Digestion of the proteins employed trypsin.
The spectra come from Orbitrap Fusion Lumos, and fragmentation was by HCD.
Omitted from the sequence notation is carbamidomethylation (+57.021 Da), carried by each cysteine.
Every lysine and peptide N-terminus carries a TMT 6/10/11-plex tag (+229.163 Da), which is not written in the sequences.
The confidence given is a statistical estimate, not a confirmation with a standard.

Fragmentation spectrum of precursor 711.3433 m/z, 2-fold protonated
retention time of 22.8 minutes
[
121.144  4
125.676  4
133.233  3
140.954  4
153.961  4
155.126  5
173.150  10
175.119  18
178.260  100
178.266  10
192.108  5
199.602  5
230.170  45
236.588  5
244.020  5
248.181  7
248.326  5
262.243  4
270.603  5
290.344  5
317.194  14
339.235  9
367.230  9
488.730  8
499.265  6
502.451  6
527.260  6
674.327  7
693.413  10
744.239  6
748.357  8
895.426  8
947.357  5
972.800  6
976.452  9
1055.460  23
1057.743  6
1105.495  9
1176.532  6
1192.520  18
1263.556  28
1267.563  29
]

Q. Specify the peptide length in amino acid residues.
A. A total of 10 residues.

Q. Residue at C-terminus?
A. Arginine, written R.

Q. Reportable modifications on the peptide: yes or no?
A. No reportable modification.

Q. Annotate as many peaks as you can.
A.
y1	175.119
cleaved tag	230.170
y3	317.194
a1	339.235
b1	367.230
b6++	488.730
a2	499.265
b2	527.260
b3	674.327
y7	748.357
y8	895.426
b6	976.452
y9	1055.460
b7	1105.495
b8	1176.532

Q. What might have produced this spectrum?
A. {"HCFTSNEAAR": "high, 99%"}

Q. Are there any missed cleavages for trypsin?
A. No site was missed.